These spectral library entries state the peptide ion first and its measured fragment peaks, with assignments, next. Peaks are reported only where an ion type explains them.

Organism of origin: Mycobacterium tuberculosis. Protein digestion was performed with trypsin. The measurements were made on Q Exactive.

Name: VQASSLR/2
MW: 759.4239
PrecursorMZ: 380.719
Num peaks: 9
158.092 10 y1-NH3
175.118 27 y1
211.107 19 b2-NH3
228.136 15 b2
375.236 12 y3
462.270 17 y4
533.310 100 y5
644.343 16 y6-NH3
661.372 23 y6
Probability: 0.99